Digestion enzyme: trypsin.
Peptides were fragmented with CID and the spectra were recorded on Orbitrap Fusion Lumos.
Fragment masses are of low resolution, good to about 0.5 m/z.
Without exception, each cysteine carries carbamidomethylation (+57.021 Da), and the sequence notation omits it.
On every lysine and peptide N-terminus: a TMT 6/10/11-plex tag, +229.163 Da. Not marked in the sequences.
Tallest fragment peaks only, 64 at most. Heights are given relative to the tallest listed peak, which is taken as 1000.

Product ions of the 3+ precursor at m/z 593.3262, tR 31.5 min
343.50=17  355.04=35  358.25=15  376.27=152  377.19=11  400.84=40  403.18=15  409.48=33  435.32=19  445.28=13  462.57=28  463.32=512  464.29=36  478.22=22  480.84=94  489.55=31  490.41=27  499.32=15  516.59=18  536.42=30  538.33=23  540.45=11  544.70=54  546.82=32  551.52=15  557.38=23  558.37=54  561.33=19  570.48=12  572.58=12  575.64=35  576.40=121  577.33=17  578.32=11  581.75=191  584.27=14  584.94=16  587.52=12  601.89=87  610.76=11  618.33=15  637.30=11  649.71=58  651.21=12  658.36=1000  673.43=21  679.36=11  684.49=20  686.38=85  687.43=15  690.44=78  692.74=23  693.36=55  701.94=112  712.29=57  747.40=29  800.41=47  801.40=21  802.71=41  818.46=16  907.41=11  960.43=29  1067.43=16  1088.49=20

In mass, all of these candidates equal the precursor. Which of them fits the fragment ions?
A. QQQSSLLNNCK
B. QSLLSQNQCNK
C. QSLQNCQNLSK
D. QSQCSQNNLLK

Choice C (QSLQNCQNLSK). Matched b and y ions: 3 for A, 6 for B, 16 for C and 4 for D.

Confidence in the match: 99%
Annotated peaks:
| m/z | ion |
|---|---|
| 376.27 | y1 |
| 377.19 | y1+i |
| 463.32 | y2 |
| 464.29 | y2+i |
| 480.84 | b6²⁺ or y6-H2O²⁺ |
| 544.70 | b7²⁺ |
| 546.82 | y7²⁺ |
| 576.40 | y3 |
| 577.33 | y3+i |
| 601.89 | b8²⁺ or y8-H2O²⁺ |
| 658.36 | b9²⁺ |
| 673.43 | y4-NH3 |
| 686.38 | b4 |
| 687.43 | b4+i |
| 690.44 | y4 |
| 701.94 | b10²⁺ or y10-H2O²⁺ |
| 800.41 | b5 |
| 801.40 | b5+i |
| 960.43 | b6 |
| 1088.49 | b7 |